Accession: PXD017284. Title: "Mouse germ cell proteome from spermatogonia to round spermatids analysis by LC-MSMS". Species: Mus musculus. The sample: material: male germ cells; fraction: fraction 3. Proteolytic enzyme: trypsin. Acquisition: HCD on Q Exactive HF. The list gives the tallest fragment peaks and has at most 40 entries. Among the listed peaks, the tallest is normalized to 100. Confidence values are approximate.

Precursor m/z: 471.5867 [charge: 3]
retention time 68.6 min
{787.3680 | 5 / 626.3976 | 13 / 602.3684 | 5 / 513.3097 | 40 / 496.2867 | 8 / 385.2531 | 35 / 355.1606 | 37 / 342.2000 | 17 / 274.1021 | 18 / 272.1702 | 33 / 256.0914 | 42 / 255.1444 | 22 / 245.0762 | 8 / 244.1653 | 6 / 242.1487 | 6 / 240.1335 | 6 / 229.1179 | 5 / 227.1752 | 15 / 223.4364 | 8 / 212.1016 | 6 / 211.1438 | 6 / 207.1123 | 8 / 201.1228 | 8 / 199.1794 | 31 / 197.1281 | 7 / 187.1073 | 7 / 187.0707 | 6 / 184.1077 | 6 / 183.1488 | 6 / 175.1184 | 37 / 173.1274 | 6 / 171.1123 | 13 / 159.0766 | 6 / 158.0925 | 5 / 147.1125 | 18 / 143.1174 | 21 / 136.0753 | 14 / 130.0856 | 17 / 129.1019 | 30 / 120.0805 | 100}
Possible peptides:
1) NPPTFTELQLPR: 99%
Mods: none | Chemical formula: C64H101N17O19 | Theoretical neutral mass: 1411.7460 Da | Share of listed intensity explained: 48% | Bond coverage: 6 of 11 | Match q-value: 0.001 | Organism: Mus musculus | Neutral mass: 1411.738 Da
Explained peaks: imm F (120.0805), y4 (513.3097), y1 (175.1184), y3 (385.2531), y2 (272.1702), y2-NH3 (255.1444), y5 (626.3976), y4-NH3 (496.2867), internal LP-CO (183.1488), a2 (184.1077), b2 (212.1016), internal LP (211.1438), internal LQ (242.1487), b7 (787.3680), y1-NH3 (158.0925)